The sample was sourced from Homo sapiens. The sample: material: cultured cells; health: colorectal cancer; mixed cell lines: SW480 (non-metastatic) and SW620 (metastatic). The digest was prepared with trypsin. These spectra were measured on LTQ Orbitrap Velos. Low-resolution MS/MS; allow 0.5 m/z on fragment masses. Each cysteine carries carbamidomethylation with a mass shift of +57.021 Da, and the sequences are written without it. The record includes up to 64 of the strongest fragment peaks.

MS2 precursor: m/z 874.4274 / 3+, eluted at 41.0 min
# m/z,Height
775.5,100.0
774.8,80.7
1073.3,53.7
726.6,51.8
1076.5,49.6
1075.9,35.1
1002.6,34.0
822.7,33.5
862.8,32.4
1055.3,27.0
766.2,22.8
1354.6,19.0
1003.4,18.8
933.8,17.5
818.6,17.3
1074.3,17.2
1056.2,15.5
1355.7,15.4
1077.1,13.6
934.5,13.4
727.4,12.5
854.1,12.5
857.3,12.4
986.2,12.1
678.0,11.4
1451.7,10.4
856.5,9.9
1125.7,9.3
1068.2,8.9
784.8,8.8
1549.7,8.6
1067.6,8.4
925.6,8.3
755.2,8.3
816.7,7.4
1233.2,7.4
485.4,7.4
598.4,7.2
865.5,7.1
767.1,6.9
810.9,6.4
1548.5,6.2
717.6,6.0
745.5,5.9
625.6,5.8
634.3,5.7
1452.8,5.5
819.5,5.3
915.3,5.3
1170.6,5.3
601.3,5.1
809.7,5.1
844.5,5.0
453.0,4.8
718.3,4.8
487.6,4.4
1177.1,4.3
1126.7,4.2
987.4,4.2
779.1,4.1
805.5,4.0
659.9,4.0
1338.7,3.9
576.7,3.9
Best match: GVNTVFHCASPPPSSNNKELFYR
Chance of being right: 99%
Modifications: only the fixed ones
Elemental formula: C116H173N33O35S
Error: +4.2 ppm
Explained intensity: 55%
Bonds covered: 10 of 22
Source protein: Sterol-4-alpha-carboxylate 3-dehydrogenase, decarboxylating (NSDHL, Q15738)
Position in protein: 97-119
Annotation: 598.4 y4 | 601.3 b6-NH3 | 634.3 b12²⁺ | 678.0 y11²⁺ | 726.6 y12²⁺ or b14²⁺ | 755.2 b7 | 774.8 y13²⁺ | 818.6 y14²⁺ | 822.7 y21³⁺ | 854.1 y15²⁺ | 915.3 b8 | 933.8 y16²⁺ | 986.2 b9 | 987.4 b9 M+1 | 1002.6 y17²⁺ | 1055.3 b10-H2O | 1056.2 b10-H2O M+1 | 1073.3 b10 | 1074.3 b10 M+1 | 1076.5 y18²⁺ | 1125.7 y19²⁺ | 1233.2 y21²⁺ | 1354.6 y11 | 1355.7 y11 M+1 | 1451.7 y12 or b14 | 1548.5 y13